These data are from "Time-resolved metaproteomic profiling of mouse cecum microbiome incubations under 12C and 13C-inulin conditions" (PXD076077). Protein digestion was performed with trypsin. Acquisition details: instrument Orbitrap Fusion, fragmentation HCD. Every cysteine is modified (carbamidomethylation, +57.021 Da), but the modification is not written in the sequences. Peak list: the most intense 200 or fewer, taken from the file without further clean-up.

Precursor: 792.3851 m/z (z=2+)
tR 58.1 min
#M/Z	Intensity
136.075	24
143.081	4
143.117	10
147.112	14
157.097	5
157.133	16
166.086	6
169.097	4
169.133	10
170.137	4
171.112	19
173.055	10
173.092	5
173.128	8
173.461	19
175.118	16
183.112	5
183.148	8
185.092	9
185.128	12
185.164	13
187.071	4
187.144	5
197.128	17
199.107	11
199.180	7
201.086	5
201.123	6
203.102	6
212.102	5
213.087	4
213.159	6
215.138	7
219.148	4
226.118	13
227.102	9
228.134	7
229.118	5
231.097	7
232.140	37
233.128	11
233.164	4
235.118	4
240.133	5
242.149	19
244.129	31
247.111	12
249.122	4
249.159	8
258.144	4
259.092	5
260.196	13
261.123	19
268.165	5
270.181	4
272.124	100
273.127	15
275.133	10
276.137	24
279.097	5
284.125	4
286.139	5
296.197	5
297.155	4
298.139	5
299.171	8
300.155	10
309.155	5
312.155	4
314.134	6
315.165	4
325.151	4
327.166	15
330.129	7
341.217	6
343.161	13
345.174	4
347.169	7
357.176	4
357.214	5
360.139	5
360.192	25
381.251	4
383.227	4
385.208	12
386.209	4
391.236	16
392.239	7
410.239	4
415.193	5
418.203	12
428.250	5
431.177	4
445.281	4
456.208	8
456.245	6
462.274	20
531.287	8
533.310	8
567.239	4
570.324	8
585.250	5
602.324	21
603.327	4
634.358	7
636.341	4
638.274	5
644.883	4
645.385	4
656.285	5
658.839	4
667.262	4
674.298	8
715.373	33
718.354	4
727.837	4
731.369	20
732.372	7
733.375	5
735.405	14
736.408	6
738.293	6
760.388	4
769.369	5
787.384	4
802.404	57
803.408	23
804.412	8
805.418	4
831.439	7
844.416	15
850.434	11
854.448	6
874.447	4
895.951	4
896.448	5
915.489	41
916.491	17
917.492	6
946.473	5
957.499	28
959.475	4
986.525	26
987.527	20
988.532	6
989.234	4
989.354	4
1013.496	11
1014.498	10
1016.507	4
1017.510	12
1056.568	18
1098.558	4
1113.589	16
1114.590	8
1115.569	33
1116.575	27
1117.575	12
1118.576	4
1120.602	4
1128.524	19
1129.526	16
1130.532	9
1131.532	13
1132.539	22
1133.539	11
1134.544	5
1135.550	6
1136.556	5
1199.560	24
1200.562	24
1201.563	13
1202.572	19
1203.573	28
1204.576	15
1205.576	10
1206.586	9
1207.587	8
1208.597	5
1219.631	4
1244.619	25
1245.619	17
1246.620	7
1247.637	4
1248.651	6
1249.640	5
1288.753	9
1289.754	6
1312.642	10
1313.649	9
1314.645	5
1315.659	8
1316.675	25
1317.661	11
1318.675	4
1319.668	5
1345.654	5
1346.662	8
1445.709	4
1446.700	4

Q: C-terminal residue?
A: Lysine, symbol K.

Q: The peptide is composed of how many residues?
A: Number of residues: 15.

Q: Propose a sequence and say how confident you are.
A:
* DGVIADYDTTAAMLK [99%]

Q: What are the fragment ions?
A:
  272.12 b3
  244.13 a3
  136.08 imm(Y)
  1199.56 y11
  1200.56 y11 isotope
  462.27 y4
  1128.52 y10
  1202.57 y11 3rd isotope
  1129.53 y10 isotope
  391.24 y3
  273.13 b3 isotope
  735.41 y7
  147.11 y1
  260.20 y2
  1201.56 y11 2nd isotope
  385.21 b4
  1013.50 y9
  850.43 y8
  300.16 int(IAD)
  173.06 b2
  1014.50 y9 isotope
  1312.64 y12
  1313.65 y12 isotope
  1130.53 y10 2nd isotope
  533.31 y5
  1315.66 y12 3rd isotope
  634.36 y6
  392.24 y3 isotope
  341.22 int(GVIA)
  456.25 b5
  736.41 y7 isotope
  1314.65 y12 2nd isotope
  357.21 a4
  428.25 a5
  345.17 int(TTAA)
  270.18 int(GVI)
  386.21 b4 isotope

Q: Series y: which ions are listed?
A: y1, y2, y3, y4, y5, y6, y7, y8, y9, y10, y11 and y12.

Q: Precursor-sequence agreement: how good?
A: The calculated m/z equals 792.3847; accordingly, the error equals +0.5 ppm.

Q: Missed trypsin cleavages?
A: It has none.